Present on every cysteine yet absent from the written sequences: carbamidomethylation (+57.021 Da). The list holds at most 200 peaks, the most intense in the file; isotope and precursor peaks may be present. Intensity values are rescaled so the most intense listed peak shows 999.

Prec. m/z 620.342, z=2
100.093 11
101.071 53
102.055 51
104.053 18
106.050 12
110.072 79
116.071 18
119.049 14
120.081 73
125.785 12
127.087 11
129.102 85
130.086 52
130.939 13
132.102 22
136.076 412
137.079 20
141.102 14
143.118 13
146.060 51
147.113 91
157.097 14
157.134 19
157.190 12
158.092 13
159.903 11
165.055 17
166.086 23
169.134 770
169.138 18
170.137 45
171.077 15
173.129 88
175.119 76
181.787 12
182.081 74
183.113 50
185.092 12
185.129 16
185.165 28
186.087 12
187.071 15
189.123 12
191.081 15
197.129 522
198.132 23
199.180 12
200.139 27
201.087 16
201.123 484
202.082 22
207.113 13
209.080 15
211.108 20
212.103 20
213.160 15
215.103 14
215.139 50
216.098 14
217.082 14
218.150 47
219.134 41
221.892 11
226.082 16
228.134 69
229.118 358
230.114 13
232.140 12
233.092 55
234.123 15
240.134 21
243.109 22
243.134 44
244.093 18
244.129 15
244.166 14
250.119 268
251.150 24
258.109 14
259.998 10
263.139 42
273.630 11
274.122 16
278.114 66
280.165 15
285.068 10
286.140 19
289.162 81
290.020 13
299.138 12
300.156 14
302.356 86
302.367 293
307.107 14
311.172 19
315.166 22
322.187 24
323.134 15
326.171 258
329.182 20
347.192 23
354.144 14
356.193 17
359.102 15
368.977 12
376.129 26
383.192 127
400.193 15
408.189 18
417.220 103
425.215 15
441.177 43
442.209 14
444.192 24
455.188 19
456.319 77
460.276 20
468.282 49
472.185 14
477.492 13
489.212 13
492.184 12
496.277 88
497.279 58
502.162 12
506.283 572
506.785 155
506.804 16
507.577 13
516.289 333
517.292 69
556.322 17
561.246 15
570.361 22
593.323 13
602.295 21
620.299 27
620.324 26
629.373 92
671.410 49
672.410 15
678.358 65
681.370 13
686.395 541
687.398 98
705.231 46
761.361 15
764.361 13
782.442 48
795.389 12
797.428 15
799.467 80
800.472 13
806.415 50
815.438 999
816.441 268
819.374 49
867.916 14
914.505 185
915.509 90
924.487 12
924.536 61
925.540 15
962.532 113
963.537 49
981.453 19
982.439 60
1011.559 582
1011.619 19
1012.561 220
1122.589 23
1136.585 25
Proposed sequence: VEPVEGIVQGGR (prob. 99%)
Mods: none | Chemical formula: C53H90N16O18 | Bond coverage: 10 of 11 | Precursor neutral mass: 1238.669 Da | Residues the ladder does not order: V1-E2
Assigned peaks: 101.07 is imm. Q, 102.06 is imm. E, 158.09 is y1-NH3, 169.13 is internal-PV-CO, 170.14 is internal-PV-CO isotope, 175.12 is y1, 185.17 is internal-IV-CO, 186.09 is internal-QG, 187.07 is internal-EG, 197.13 is internal-PV, 198.13 is internal-PV isotope, 200.14 is internal-VQ-CO, 201.12 is a2, 211.11 is b2-H2O, 213.16 is internal-IV, 228.13 is internal-VQ, 229.12 is b2, 232.14 is y2, 243.11 is internal-QGG, 286.14 is internal-VEG, 289.16 is y3, 300.16 is internal-EGI, 326.17 is b3, 383.19 is internal-PVEG, 400.19 is y4-NH3, 417.22 is y4, 496.28 is internal-PVEGI, 497.28 is internal-PVEGI isotope, 506.28 is y10++, 506.79 is y10++ isotope, 516.29 is y5, 517.29 is y5 isotope, 629.37 is y6, 686.40 is y7, 687.40 is y7 isotope, 797.43 is y8-H2O, 815.44 is y8, 816.44 is y8 isotope, 914.51 is y9, 915.51 is y9 isotope, 1011.56 is y10, 1012.56 is y10 isotope, 1122.59 is y11-H2O

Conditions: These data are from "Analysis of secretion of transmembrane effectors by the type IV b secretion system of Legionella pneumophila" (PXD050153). Material from Legionella pneumophila was analysed. Proteolysis was carried out with trypsin. Recorded with HCD fragmentation (instrument: Q Exactive).